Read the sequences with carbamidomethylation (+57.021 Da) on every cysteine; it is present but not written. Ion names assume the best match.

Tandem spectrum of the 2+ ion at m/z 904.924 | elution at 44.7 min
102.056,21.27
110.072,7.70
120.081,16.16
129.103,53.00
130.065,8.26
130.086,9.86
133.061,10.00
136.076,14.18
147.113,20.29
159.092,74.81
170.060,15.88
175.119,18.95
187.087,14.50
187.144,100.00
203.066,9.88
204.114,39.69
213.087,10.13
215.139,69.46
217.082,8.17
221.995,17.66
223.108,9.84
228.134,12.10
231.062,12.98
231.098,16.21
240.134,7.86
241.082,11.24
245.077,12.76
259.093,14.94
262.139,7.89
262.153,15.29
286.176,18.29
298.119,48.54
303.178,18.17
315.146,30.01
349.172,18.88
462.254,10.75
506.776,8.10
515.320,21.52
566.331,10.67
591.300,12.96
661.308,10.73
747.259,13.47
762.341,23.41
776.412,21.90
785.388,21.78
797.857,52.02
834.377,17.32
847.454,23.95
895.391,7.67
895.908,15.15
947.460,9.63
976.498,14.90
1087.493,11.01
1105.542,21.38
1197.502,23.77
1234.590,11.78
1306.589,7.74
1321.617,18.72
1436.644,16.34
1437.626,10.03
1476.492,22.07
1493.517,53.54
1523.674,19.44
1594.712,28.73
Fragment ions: imm(E) (102.056), y1-H2O (129.103), y1-NH3 (130.086), y1 (147.113), a2 (187.144), SD internal (203.066), b2 (215.139), SE internal (217.082), EE-CO internal (231.098), EE-H2O internal (241.082), EE internal (259.093), y2 (262.139), b3 (286.176), y3 (349.172), y4 (462.254), y5 (591.300), y12²⁺ (661.308), y14²⁺ (762.341), y7 (776.412), y15²⁺ (797.857), y8 (847.454), y9 (976.498), y10 (1105.542), y11 (1234.590), y12 (1321.617), y13 (1436.644), y14 (1523.674), y15 (1594.712)
Possible peptides:
1. TIASDSEEEAGKELSDK (99%)
Modified residues: none
Chemical formula: C73H121N19O34
From protein: Protein IWS1 homolog (IWS1, Q96ST2)
Position in protein: 435-451
Precursor neutral mass: 1807.833 Da
Order taken from the database: T1-I2, G11-K12

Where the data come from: organism=Homo sapiens. Sample conditions: material: bladder tissue; method: LC-MS/MS, Q Exactive HF. Digestion: trypsin. The technique used to fragment the peptides was HCD.